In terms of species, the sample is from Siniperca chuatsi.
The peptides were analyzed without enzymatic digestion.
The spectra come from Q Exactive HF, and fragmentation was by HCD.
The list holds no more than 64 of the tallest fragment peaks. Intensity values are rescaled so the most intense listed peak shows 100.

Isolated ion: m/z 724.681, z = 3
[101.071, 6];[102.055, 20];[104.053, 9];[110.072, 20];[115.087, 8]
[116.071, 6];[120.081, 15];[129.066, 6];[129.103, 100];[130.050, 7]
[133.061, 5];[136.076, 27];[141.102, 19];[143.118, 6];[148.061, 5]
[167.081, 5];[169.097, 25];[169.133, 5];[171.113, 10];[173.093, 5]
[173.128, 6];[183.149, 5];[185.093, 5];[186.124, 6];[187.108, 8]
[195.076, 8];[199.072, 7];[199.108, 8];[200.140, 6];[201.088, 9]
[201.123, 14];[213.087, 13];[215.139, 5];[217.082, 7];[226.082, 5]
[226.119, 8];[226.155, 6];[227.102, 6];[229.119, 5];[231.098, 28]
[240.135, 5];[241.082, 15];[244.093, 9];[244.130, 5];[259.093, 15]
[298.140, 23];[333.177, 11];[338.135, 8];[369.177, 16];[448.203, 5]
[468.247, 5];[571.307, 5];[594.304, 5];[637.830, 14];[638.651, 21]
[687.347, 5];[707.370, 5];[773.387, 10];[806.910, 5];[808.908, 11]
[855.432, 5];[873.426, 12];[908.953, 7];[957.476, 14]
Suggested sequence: EEPAEAVGDWRKNIEDKAD
Est. probability: 0.90
Intensity explained: 33% | From protein: Troponin I (B9VJM2) | Location: 145-163 | Observed mass: 2171.021 Da | Residues the ladder does not order: V7-D9, W10-E15, K17-D19
Identified fragments: 102.055 -> a_1, 231.098 -> a_2, 241.082 -> b_2-H2O, 259.093 -> b_2, 298.140 -> int. EPA, 333.177 -> y_3, 338.135 -> b_3-H2O, 369.177 -> int. PAEA, 448.203 -> y_4, 468.247 -> int. PAEAV, 637.830 -> y_10++, 638.651 -> y_17+++, 773.387 -> y_13++, 808.908 -> y_14++, 873.426 -> y_15++, 908.953 -> y_16++, 957.476 -> y_17++